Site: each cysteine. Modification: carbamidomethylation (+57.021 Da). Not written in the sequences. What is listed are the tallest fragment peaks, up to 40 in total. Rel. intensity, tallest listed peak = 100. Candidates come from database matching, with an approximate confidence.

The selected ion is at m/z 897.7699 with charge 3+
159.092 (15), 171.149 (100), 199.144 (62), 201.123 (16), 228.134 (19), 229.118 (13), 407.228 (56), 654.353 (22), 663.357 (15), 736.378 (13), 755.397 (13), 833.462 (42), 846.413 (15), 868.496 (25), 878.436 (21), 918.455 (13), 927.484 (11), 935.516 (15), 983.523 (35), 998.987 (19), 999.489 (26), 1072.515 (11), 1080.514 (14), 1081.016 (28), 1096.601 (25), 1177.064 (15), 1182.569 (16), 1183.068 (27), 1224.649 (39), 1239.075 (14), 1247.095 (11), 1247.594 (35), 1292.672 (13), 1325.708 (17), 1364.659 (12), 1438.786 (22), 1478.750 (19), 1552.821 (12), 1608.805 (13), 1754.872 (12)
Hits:
- VVEGFYNQFEWEDIAKDLTPYK | probable, 90%
Elemental formula: C127H179N27O38 | Theoretical neutral mass: 2690.2904 Da | Precursor mass error: -1.0 ppm | From protein: Bifunctional phosphoglucose/phosphomannose isomerase (aq_750, O66954) | Stretches of unproven order: G4-F5, N7-Q8, F9-E10, E12-I14, A15-K16, D17-T19, P20-K22
Peaks accounted for:
407.228 y3+
736.378 y6+
935.516 y8+
1292.672 y11+
1478.750 y12+
1754.872 y14+
998.987 y16++
1080.514 y17++
1182.569 y19++
1247.095 y20++
199.144 b2+
1183.068 b20-NH3++
171.149 a2+
201.123 int. VE-CO
229.118 int. VE
159.092 imm W
999.489 y16++ 13C
1081.016 y17++ 13C

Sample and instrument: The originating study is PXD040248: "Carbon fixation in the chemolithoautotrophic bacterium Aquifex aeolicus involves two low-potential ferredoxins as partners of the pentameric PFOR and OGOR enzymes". Sampled organism(s): Aquifex aeolicus. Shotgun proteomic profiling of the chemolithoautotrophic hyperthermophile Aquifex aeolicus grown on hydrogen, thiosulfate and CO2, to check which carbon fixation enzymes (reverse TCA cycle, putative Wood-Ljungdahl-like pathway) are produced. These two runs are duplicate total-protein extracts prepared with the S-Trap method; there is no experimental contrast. The sample: strain: VF5; material: cells; medium: SME mineral medium with H2/CO2 and thiosulfate; time: late exponential phase; extract: soluble fraction. The protease here was trypsin. The measurements used Q Exactive as the mass spectrometer and HCD for fragmentation.